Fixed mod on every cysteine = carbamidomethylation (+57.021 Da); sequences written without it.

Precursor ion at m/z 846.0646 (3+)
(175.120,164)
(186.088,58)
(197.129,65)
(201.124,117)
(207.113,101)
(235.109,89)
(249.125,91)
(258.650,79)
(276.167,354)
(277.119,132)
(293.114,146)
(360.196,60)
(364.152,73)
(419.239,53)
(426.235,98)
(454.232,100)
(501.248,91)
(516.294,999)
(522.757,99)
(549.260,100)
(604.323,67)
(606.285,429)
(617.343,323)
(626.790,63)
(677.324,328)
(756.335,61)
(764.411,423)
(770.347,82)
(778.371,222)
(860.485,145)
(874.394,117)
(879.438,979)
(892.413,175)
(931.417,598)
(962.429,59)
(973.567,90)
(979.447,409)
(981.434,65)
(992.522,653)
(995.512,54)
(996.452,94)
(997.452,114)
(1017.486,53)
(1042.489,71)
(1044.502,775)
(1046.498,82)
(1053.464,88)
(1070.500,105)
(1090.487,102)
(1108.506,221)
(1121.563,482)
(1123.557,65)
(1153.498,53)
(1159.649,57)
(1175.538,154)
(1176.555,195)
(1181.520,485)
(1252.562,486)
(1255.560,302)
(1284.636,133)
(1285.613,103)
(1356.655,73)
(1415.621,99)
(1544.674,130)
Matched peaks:
175.120	y1 +R
419.239	y3 +PF
516.294	y4 +P
258.650	y4++
617.343	y5 +T
764.411	y6 +F
879.438	y7 +D
992.522	y8 +I
1121.563	y9 +E
1284.636	y10 +Y
201.124	b2 +VT
501.248	b4 +YH
770.347	b7 +PDG
996.452	b9 +PE
1053.464	b10 +G
1181.520	b11 +Q
1252.562	b12 +A
626.790	b12++
1415.621	b13 +Y
1544.674	b14 +E
186.088	int(GQ)
207.113	int(AY-CO)
235.109	int(AY)
249.125	int(FT)
293.114	int(YE)
364.152	int(AYE)
997.452	b9 isotope
Peptide candidates:
  VTYHPDGPEGQAYEIDFTPPFR	confident, 99%
Modifications: none; Calculated mass: 2535.1707 Da; Precursor mass error: +0.5 ppm; Matched intensity: 52%; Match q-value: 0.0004; Stretches of unproven order: V1-T2, Y3-H4, P5-G7, P8-E9, P20-F21

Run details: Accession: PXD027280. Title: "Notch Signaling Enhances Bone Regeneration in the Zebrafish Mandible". The biological material was derived from Danio rerio. Cleaved with trypsin. Instrument = Q Exactive HF. Charge deconvolution was applied to those fragments whose charge was readable.